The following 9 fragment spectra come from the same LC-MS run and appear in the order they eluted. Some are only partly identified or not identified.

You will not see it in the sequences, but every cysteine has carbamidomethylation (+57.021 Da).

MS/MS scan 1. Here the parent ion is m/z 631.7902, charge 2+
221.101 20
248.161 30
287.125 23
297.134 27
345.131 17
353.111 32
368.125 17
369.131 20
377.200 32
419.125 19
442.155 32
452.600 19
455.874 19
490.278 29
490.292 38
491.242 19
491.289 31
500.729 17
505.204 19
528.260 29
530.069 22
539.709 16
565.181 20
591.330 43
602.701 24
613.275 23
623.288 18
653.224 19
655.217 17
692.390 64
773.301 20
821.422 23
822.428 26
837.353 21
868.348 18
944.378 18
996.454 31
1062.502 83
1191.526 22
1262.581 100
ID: AED[Dehydrated]GSETTLETK
Estimated confidence: 45%
Other possibilities: AEDGS[Dehydrated]ETTLETK, 40%
Species: Caulobacter vibrioides
Marked peaks, taking the likeliest candidate:
221.101 20 none
248.161 30 y2
287.125 23 none
297.134 27 none
345.131 17 none
353.111 32 none
368.125 17 none
369.131 20 none
377.200 32 y3
419.125 19 none
442.155 32 b5
452.600 19 none
455.874 19 none
490.278 29 none
490.292 38 y4
491.242 19 none
491.289 31 none
500.729 17 none
505.204 19 none
528.260 29 none
530.069 22 none
539.709 16 none
565.181 20 none
591.330 43 y5
602.701 24 none
613.275 23 none
623.288 18 prec-NH3++
653.224 19 none
655.217 17 none
692.390 64 y6
773.301 20 b8
821.422 23 y7
822.428 26 none
837.353 21 none
868.348 18 none
944.378 18 none
996.454 31 none
1062.502 83 y10
1191.526 22 y11
1262.581 100 prec

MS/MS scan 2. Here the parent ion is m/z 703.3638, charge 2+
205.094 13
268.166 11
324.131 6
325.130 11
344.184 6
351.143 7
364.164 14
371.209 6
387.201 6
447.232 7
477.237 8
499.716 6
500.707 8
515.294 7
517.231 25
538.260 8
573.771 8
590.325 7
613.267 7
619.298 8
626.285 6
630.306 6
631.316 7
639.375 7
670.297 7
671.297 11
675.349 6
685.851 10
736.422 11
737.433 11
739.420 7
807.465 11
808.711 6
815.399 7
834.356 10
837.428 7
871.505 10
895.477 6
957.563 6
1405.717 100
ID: GHQ[Deamidated]QFAPEHILK
Estimated confidence: 90%
Mass error: -1.4 ppm
Species: Caulobacter vibrioides
Marked peaks:
205.094 13 none
268.166 11 none
324.131 6 b3
325.130 11 none
344.184 6 none
351.143 7 none
364.164 14 none
371.209 6 none
387.201 6 none
447.232 7 none
477.237 8 none
499.716 6 none
500.707 8 none
515.294 7 none
517.231 25 b9++
538.260 8 none
573.771 8 b10++
590.325 7 none
613.267 7 none
619.298 8 none
626.285 6 none
630.306 6 b11++
631.316 7 none
639.375 7 y5
670.297 7 b6
671.297 11 none
675.349 6 none
685.851 10 none
736.422 11 y6
737.433 11 none
739.420 7 none
807.465 11 y7
808.711 6 none
815.399 7 none
834.356 10 none
837.428 7 none
871.505 10 none
895.477 6 none
957.563 6 none
1405.717 100 prec

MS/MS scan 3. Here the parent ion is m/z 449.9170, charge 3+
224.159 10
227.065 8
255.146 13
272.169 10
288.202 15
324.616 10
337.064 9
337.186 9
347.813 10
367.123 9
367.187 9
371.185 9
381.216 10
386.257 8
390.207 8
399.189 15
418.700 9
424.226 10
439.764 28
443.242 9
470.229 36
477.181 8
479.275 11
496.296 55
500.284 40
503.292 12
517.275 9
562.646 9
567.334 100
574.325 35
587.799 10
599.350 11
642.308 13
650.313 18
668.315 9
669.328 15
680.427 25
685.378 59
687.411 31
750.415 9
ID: ALT[Dehydrated]DSPTLAAHLR
Estimated confidence: 15%
Other possibilities: ALTDS[Dehydrated]PTLAAHLR, 15%; ALTD[Dehydrated]SPTLAAHLR, 10%
Marked peaks, taking the likeliest candidate:
224.159 10 none
227.065 8 none
255.146 13 none
272.169 10 none
288.202 15 y2
324.616 10 none
337.064 9 none
337.186 9 none
347.813 10 none
367.123 9 none
367.187 9 none
371.185 9 none
381.216 10 none
386.257 8 none
390.207 8 none
399.189 15 int. LT[Dehydrated]DS
418.700 9 none
424.226 10 none
439.764 28 y8++
443.242 9 none
470.229 36 b5
477.181 8 none
479.275 11 y4-NH3
496.296 55 y4
500.284 40 none
503.292 12 none
517.275 9 none
562.646 9 none
567.334 100 y5
574.325 35 none
587.799 10 none
599.350 11 none
642.308 13 none
650.313 18 b7-H2O
668.315 9 b7
669.328 15 none
680.427 25 y6
685.378 59 none
687.411 31 none
750.415 9 none

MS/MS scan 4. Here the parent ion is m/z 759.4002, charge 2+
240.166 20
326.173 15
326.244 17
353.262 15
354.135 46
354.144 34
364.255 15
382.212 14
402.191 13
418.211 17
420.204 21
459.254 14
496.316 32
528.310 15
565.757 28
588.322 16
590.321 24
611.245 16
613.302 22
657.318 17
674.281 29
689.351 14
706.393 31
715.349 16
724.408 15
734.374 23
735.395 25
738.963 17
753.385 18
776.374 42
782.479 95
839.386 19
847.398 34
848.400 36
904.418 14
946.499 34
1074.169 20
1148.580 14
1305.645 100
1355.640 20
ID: IVLN[Deamidated]MGIGEAVADSK
Estimated confidence: 70%
Marked peaks:
240.166 20 none
326.173 15 none
326.244 17 b3
353.262 15 none
354.135 46 none
354.144 34 none
364.255 15 none
382.212 14 none
402.191 13 y4-H2O
418.211 17 none
420.204 21 y4
459.254 14 none
496.316 32 none
528.310 15 none
565.757 28 none
588.322 16 none
590.321 24 y6
611.245 16 none
613.302 22 none
657.318 17 none
674.281 29 none
689.351 14 none
706.393 31 none
715.349 16 none
724.408 15 b7-H2O
734.374 23 none
735.395 25 none
738.963 17 none
753.385 18 none
776.374 42 y8
782.479 95 none
839.386 19 none
847.398 34 none
848.400 36 none
904.418 14 none
946.499 34 y10
1074.169 20 none
1148.580 14 none
1305.645 100 y13
1355.640 20 none

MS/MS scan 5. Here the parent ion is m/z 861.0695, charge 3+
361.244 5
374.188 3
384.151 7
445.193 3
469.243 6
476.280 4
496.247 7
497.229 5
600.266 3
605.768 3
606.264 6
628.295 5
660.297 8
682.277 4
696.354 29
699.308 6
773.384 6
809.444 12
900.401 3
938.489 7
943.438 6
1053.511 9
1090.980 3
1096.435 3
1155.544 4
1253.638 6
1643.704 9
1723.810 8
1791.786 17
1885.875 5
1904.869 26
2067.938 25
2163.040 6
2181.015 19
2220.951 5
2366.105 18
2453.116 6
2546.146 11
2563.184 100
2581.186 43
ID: QSGQLYLGDNETSIDELGYDITK with a sodium ion in place of a proton (+21.982 Da) (unlocalised)
Estimated confidence: 90%
Species: Caulobacter vibrioides
Marked peaks:
361.244 5 y3
374.188 3 none
384.151 7 b4-NH3
445.193 3 int. SIDE
469.243 6 none
476.280 4 y4
496.247 7 b5-H2O
497.229 5 b5-NH3
600.266 3 none
605.768 3 none
606.264 6 none
628.295 5 none
660.297 8 b6-NH3
682.277 4 none
696.354 29 y6
699.308 6 none
773.384 6 b7-NH3
809.444 12 y7
900.401 3 none
938.489 7 y8
943.438 6 none
1053.511 9 y9
1090.980 3 none
1096.435 3 none
1155.544 4 none
1253.638 6 y11
1643.704 9 b15
1723.810 8 none
1791.786 17 y16
1885.875 5 none
1904.869 26 y17
2067.938 25 y18
2163.040 6 y19-H2O
2181.015 19 y19
2220.951 5 b20
2366.105 18 y21
2453.116 6 y22
2546.146 11 none
2563.184 100 none
2581.186 43 prec

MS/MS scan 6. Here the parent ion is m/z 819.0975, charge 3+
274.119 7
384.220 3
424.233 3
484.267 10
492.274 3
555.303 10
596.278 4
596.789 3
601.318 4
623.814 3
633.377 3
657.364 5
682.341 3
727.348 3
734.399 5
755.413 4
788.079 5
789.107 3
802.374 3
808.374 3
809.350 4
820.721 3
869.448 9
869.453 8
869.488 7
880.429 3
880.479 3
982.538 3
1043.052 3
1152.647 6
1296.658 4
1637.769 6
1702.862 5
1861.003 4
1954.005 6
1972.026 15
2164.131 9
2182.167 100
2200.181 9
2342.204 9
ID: ICPIET[Dehydrated]PEGPNIGLINSLATHAR
Estimated confidence: 70%
Other possibilities: ICPIE[Dehydrated]TPEGPNIGLINSLATHAR, 20%
Species: Caulobacter vibrioides
Marked peaks, taking the likeliest candidate:
274.119 7 b2
384.220 3 none
424.233 3 none
484.267 10 b4
492.274 3 none
555.303 10 y5
596.278 4 none
596.789 3 none
601.318 4 none
623.814 3 none
633.377 3 y12++
657.364 5 none
682.341 3 none
727.348 3 none
734.399 5 none
755.413 4 y7
788.079 5 none
789.107 3 none
802.374 3 none
808.374 3 none
809.350 4 none
820.721 3 none
869.448 9 none
869.453 8 y8
869.488 7 none
880.429 3 none
880.479 3 y17++
982.538 3 y9
1043.052 3 y20++
1152.647 6 y11
1296.658 4 none
1637.769 6 none
1702.862 5 none
1861.003 4 none
1954.005 6 b19-H2O
1972.026 15 b19
2164.131 9 y21-H2O
2182.167 100 y21
2200.181 9 none
2342.204 9 y22

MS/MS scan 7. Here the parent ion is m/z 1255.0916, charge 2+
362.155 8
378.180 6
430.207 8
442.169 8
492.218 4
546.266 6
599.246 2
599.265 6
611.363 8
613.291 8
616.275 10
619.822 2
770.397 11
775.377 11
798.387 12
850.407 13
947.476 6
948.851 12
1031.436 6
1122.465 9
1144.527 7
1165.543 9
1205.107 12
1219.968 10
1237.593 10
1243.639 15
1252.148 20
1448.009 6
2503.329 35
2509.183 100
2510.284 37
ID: NLCN[Deamidated]IPCSALLSSDITASVNCAK
Estimated confidence: 45%
Other possibilities: N[Deamidated]LCNIPCSALLSSDITASVNCAK, 40%
Species: Gallus gallus
Marked peaks, taking the likeliest candidate:
362.155 8 none
378.180 6 y3
430.207 8 none
442.169 8 none
492.218 4 y4
546.266 6 none
599.246 2 b5-NH3
599.265 6 none
611.363 8 none
613.291 8 none
616.275 10 b5
619.822 2 none
770.397 11 none
775.377 11 none
798.387 12 none
850.407 13 y8
947.476 6 none
948.851 12 none
1031.436 6 b9
1122.465 9 none
1144.527 7 b10
1165.543 9 y11
1205.107 12 none
1219.968 10 none
1237.593 10 none
1243.639 15 none
1252.148 20 none
1448.009 6 none
2503.329 35 none
2509.183 100 prec
2510.284 37 none

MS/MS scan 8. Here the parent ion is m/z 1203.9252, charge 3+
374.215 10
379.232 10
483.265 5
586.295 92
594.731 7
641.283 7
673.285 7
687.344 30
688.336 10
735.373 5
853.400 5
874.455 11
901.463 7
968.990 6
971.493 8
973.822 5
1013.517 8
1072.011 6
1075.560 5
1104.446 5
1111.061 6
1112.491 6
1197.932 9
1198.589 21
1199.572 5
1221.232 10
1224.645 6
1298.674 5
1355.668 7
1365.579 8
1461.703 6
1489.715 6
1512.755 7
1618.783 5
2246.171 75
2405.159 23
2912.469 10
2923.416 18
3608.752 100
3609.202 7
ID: no peptide assigned

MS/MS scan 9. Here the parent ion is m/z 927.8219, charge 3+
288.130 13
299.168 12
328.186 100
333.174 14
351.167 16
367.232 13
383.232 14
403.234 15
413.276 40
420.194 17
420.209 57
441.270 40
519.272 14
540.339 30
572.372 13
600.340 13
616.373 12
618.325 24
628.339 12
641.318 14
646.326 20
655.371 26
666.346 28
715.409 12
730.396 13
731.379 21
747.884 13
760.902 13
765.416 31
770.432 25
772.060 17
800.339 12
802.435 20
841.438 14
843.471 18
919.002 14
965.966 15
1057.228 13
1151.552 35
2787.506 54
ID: ATAFVGATVLTATGQQIDN[Deamidated]GVVFVSEGK
Estimated confidence: 75%
Other possibilities: ATAFVGATVLTATGQQIDNGVVFVSEGK with an M+1 precursor, 10%
Species: Caulobacter vibrioides
Marked peaks, taking the likeliest candidate:
288.130 13 none
299.168 12 none
328.186 100 none
333.174 14 y3
351.167 16 none
367.232 13 none
383.232 14 none
403.234 15 int. GVVF
413.276 40 none
420.194 17 none
420.209 57 y4
441.270 40 none
519.272 14 y5
540.339 30 none
572.372 13 none
600.340 13 none
616.373 12 none
618.325 24 b7
628.339 12 none
641.318 14 none
646.326 20 none
655.371 26 none
666.346 28 y6
715.409 12 none
730.396 13 none
731.379 21 none
747.884 13 none
760.902 13 none
765.416 31 y7
770.432 25 none
772.060 17 none
800.339 12 none
802.435 20 none
841.438 14 none
843.471 18 none
919.002 14 none
965.966 15 none
1057.228 13 none
1151.552 35 y11
2787.506 54 none

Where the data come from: This one is from Caulobacter vibrioides NA1000. The sample: strain: NA1000; material: whole cells. For digestion, trypsin was used. Acquired on timsTOF Pro.